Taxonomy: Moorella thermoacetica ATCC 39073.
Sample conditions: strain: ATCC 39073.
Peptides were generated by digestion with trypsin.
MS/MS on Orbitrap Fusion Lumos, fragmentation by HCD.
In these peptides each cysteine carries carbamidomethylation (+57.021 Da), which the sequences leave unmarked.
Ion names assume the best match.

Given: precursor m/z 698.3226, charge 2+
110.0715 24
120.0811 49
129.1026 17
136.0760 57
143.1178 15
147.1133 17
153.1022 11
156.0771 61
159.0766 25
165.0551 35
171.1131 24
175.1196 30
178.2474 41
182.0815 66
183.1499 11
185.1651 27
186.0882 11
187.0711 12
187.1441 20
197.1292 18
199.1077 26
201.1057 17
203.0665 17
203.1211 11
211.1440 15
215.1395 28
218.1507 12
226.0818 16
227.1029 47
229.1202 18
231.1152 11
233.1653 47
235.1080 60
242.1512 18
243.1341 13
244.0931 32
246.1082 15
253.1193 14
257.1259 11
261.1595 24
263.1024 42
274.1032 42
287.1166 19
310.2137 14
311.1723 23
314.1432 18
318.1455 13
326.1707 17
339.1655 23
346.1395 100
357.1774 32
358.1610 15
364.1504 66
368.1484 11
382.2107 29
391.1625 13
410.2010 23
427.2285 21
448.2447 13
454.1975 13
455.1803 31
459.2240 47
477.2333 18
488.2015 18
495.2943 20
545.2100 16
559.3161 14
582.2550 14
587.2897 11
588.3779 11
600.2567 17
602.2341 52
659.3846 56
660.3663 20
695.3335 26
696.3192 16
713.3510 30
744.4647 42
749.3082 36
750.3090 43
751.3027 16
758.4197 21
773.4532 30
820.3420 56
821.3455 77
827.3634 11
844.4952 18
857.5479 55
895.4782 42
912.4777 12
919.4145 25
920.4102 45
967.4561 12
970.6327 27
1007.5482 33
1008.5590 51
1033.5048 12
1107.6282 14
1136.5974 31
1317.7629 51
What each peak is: 110.0715 Imm-H, 120.0811 Imm-F, 156.0771 y1, 235.1080 a2, 263.1024 b2, 287.1166 y2, 346.1395 b3-H2O, 364.1504 b3, 459.2240 b4-H2O, 477.2333 b4, 545.2100 y6, 602.2341 y7, 749.3082 y8, 820.3420 y9, 919.4145 y10
Sequence: DFTLVAFGGGGSMH (0.99)
Modifications: none
Elemental formula: C62H90N16O19S